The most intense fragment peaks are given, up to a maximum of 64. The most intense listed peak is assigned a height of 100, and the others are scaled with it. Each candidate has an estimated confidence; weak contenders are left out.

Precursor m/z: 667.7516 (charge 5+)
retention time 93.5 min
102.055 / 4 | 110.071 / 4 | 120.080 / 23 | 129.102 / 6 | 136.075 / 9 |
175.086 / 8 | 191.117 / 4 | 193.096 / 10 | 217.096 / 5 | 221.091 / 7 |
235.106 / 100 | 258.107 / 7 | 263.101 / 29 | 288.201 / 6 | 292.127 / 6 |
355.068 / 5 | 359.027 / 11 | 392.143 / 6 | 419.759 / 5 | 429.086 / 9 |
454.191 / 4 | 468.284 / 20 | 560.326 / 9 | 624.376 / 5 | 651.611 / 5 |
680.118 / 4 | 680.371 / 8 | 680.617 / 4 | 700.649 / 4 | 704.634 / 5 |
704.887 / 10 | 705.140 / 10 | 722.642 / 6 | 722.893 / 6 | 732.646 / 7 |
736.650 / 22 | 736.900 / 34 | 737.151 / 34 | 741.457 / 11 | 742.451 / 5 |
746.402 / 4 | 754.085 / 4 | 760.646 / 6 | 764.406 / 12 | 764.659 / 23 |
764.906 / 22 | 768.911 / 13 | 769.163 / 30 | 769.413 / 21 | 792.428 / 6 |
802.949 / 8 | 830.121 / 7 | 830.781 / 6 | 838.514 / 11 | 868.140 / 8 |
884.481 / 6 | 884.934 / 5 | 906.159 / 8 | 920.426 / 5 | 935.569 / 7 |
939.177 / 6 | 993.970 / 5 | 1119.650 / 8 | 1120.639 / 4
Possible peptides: {"DFEGAVDLLDKLNHYLEDKPSPPPVKELR": "99%"}
Modifications: none
Formula: C151H236N38O47
Calculated monoisotopic mass: 3333.7245 Da
Share of listed intensity explained: 44%
Cleavages seen: 16 of 28
Source protein: Exocyst complex component 8 (EXOC8, Q8IYI6)
Species: Homo sapiens
Measured neutral mass: 3333.722 Da
Annotation: a2 = 235.106; b2 = 263.101; F immonium = 120.080; y8^2 = 468.284; y7 = 838.514; y6 = 741.457; Y immonium = 136.075; y10^2 = 560.326; y10 = 1119.650; y14^2 = 802.949; y23^3 = 906.159; y8 = 935.569; y21^3 = 830.121; internal-EGA = 258.107; y20^3 = 792.428; y2 = 288.201; y15^2 = 884.481; y24^3 = 939.177; b3 = 392.143; y11^2 = 624.376; y7^2 = 419.759; y19^3 = 754.085; y13^2 = 746.402; E immonium = 102.055; H immonium = 110.071

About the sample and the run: Taxonomy: Homo sapiens. Conditions of this sample: extract: whole proteome; method: triplex SILAC (light/medium/heavy), basic reversed-phase fractionation, Q Exactive; silac mix: light lenalidomide 1 uM, medium lenalidomide 10 uM, heavy DMSO; fraction: 20. The protease used was trypsin. Fragmentation type: HCD.